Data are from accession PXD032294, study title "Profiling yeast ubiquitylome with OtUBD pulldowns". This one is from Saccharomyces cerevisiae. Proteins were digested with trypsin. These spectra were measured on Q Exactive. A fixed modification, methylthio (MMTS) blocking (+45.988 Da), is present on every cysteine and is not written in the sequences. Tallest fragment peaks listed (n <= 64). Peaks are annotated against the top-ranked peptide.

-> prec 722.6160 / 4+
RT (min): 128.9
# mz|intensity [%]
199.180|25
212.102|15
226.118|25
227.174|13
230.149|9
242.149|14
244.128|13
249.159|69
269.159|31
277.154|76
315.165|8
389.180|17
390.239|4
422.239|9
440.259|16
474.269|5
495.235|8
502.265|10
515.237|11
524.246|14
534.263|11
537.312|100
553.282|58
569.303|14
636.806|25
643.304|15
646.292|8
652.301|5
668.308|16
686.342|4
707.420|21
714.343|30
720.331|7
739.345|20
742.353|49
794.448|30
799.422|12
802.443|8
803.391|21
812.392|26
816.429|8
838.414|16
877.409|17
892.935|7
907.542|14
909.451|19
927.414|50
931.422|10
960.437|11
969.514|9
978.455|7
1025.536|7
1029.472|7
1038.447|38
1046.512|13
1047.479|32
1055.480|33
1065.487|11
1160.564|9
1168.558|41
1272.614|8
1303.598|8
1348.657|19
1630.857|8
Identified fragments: y5 = 553.282, y14²⁺ = 742.353, y12²⁺ = 636.806, a2 = 199.180, y7 = 739.345, b26-NH3²⁺ = 1348.657, y9 = 909.451, y8 = 838.414, y6 = 668.308, internal PPYGID = 643.304, internal AVA = 242.149, b2 = 227.174, y10 = 1046.512, internal PEHAV = 534.263, internal IPNP = 422.239, internal PNPEHA = 646.292, y14³⁺ = 495.235, y12 = 1272.614, y17²⁺ = 892.935
Match: IIPPYGIDAYTSIPNPEHAVAN(deam)GPSHR, 90%
Elemental formula: C130H195N35O40 | Calculated monoisotopic mass: 2886.4301 Da | Mass error: +1.7 ppm | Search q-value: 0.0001 | From protein: Protein ECM21 (ECM21, P38167) | Location: 746-772 | Precursor neutral mass: 2886.435 Da | Residues whose order the peaks leave open: P3-Y10, T11-I13, P14-N15, P16-E17, G23-R27